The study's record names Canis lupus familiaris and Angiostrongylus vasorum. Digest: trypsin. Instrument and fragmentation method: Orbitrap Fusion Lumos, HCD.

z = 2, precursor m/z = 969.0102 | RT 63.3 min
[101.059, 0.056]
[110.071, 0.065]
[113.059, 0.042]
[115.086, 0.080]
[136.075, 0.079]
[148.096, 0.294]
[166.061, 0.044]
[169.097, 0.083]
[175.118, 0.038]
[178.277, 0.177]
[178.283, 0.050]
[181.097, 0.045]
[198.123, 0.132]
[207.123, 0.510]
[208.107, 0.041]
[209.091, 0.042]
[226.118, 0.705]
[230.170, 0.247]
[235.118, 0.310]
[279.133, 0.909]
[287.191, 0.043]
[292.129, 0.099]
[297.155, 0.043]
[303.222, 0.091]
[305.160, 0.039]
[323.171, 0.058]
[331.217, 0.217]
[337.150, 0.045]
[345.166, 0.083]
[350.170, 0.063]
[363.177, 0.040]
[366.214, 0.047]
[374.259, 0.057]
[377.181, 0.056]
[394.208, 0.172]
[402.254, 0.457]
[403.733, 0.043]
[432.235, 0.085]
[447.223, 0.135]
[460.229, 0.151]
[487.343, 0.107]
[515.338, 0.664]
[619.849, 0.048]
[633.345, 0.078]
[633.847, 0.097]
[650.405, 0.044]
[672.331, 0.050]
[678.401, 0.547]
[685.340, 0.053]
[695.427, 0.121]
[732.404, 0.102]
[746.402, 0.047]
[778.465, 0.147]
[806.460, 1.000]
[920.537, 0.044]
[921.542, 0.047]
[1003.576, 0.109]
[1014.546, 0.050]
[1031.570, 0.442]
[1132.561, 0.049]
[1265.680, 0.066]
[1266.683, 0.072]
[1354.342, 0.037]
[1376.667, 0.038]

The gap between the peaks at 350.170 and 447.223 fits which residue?
Spacing 97.053 -> proline (P), residue mass 97.053.

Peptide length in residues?
15 amino acid residues.

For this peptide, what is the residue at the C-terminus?
That is tyrosine (Y).

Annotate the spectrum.
110.071 is H immonium; 136.075 is Y immonium; 169.097 is internal-PA; 198.123 is internal-QP-28; 207.123 is internal-PH-28; 226.118 is internal-QP; 230.170 is intact tag; 235.118 is internal-PH; 279.133 is y2; 292.129 is internal-YQ; 297.155 is internal-QPA; 303.222 is a1; 323.171 is internal-PQP; 331.217 is b1; 350.170 is y3; 363.177 is internal-QPH; 374.259 is a2; 394.208 is internal-PQPA; 402.254 is b2; 447.223 is y4; 460.229 is internal-PQPH; 487.343 is a3; 515.338 is b3; 633.345 is b9^2; 633.847 is b9^2 iso1; 650.405 is a4; 672.331 is y6; 678.401 is b4; 685.340 is internal-PQPHPQ; 778.465 is a5; 806.460 is b5; 1003.576 is a7; 1014.546 is b7-17; 1031.570 is b7; 1265.680 is b9; 1266.683 is b9 iso1

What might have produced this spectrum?
[+229.1629]-TAIYQPQPHPQPAPY
Confidence: near certain

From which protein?
Fibronectin (FN1, Q28275, Canis lupus), residues 268 to 282 (other genes whose proteins hold it: 2).

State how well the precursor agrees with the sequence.
m/z (calc) = 969.0096; error = +0.6 ppm.

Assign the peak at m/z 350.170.
m/z: 350.170 | Ion: y3 | Description: the last 3 residues (APY), charge 1+

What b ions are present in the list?
b1, b2, b3, b4, b5, b7 and b9.